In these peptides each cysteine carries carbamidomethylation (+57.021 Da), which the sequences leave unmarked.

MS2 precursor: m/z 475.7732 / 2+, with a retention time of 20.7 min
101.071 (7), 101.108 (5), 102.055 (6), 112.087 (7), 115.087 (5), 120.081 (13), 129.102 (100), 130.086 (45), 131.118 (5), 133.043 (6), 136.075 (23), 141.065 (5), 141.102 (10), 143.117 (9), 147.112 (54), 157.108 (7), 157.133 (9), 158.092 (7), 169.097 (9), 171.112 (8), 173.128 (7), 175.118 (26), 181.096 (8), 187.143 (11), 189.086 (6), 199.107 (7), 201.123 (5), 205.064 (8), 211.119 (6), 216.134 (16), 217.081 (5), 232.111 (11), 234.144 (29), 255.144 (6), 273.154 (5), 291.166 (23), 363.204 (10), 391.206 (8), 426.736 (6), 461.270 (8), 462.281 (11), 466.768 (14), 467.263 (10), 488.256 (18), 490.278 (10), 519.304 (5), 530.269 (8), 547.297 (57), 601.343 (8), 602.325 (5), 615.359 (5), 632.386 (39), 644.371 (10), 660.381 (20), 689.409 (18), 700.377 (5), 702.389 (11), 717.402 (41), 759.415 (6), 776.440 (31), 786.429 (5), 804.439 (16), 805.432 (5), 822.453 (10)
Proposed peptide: none found
Neutral mass: 949.532 Da

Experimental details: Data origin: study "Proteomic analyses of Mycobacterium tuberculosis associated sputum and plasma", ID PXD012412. Species listed for the study: Mycobacterium tuberculosis and Homo sapiens. Conditions of this sample: extract: FASP tryptic digest. Digestion protease: trypsin. Instrument = Q Exactive; fragmentation = HCD.